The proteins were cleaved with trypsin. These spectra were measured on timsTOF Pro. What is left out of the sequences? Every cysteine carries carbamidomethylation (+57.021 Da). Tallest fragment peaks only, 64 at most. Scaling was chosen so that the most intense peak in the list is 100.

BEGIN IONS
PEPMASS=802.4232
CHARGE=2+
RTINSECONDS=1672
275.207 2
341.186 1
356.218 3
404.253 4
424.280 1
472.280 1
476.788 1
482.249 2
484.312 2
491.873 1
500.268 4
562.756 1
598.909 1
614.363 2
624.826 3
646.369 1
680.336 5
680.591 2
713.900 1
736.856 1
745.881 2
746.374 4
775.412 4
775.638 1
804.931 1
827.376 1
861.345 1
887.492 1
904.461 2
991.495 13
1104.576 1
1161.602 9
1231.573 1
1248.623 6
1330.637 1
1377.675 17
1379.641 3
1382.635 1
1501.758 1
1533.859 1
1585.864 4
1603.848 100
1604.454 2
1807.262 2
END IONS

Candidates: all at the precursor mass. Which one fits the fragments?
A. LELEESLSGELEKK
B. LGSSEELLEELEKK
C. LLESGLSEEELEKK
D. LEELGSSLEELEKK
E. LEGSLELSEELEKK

The answer is C, LLESGLSEEELEKK. Tally of matched b and y ions: 7 for A, 5 for B, 14 for C, 5 for D and 7 for E.

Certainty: almost certain, 99%
Peak assignments: y2 at 275.207; b3 at 356.218; y3 at 404.253; b5 at 500.268; y11^2+ at 624.826; y5 at 646.369; y12-18^2+ at 680.336; y13^2+ at 745.881; y6 at 775.412; y7 at 904.461; y8 at 991.495; y9 at 1104.576; y10 at 1161.602; y11 at 1248.623; y12 at 1377.675; precursor at 1603.848